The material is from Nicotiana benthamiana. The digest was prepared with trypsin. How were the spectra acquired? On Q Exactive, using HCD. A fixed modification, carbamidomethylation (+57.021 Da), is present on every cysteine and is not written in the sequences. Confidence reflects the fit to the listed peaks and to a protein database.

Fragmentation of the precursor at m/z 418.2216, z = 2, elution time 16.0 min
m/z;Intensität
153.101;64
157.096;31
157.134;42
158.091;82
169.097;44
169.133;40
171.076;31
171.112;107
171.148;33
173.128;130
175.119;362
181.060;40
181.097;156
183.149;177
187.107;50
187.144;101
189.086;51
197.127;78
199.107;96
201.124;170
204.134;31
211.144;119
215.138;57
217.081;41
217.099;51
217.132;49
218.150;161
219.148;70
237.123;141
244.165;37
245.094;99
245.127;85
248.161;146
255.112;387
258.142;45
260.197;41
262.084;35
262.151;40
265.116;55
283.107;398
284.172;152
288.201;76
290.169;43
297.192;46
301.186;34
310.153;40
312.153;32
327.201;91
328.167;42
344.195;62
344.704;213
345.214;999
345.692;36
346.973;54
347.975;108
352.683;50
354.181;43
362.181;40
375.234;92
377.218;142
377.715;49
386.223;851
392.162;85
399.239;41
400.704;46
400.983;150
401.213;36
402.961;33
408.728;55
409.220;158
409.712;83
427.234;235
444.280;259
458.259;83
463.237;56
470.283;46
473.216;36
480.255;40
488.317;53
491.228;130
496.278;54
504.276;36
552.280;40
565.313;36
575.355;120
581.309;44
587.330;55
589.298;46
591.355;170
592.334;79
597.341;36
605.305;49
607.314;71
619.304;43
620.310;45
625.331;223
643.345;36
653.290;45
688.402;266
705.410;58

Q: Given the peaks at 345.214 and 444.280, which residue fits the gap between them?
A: That is a gap of 99.066, so it matches valine (V) (residue mass 99.068).

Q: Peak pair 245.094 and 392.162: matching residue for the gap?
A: A residue mass of 147.068, that of phenylalanine (F), matches the observed gap of 147.068.

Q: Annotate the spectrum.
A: 248.161: y2 +TK | 345.214: y3 +P | 444.280: y4 +V | 591.355: y5 +F | 688.402: y6 +P | 344.704: y6^2 | 245.094: b2 +M(+15.99)P | 392.162: b3 +F | 491.228: b4 +V | 327.201: y3-H2O | 181.097: b2-CH4SO | 328.167: b3-CH4SO | 427.234: b4-CH4SO | 473.216: b4-H2O | 625.331: b6-CH4SO | 217.099: a2 | 463.237: a4 | 386.223: precursor-CH4SO^2 | 409.220: precursor-H2O^2 | 409.712: precursor-NH3^2 | 344.195: internal-PFV

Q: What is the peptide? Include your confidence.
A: {"M(+15.99)PFVPTK": "98%"}

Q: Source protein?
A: Aminomethyltransferase (LOC104231511, A0A1U7X8P5, Nicotiana sylvestris), residues 396 to 402 (shared; other genes: 1).

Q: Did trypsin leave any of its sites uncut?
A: Zero.